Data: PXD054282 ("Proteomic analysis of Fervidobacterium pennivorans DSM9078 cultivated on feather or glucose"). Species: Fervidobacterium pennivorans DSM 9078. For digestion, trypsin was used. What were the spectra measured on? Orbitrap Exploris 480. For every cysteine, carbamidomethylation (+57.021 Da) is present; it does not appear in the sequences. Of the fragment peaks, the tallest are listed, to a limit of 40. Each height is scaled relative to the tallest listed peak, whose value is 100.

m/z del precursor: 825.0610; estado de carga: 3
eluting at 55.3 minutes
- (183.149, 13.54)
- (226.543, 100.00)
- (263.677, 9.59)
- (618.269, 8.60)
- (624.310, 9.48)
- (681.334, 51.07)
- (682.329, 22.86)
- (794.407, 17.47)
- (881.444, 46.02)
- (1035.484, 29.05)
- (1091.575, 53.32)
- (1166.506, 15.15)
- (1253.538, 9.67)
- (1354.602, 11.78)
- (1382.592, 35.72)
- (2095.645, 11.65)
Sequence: IYREETQDMSEPISIGGGTYAR
ID confidence: good, 90%
Alternatives: none
Modifications: none | Formula: C105H165N29O38S | Intensity explained: 62% | Bond coverage: 8 of 21 | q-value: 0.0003 | Protein: Dipeptidase, putative (Ferpe_1227, H9UCS2) | Residues: 394-415
What each peak is:
- (183.149, 13.54) (unknown)
- (226.543, 100.00) (unknown)
- (263.677, 9.59) (unknown)
- (618.269, 8.60) (b10-H2O(2+))
- (624.310, 9.48) (y6)
- (681.334, 51.07) (y7)
- (682.329, 22.86) (unknown)
- (794.407, 17.47) (y8)
- (881.444, 46.02) (y9)
- (1035.484, 29.05) (b8)
- (1091.575, 53.32) (y11)
- (1166.506, 15.15) (b9)
- (1253.538, 9.67) (b10)
- (1354.602, 11.78) (unknown)
- (1382.592, 35.72) (b11)
- (2095.645, 11.65) (unknown)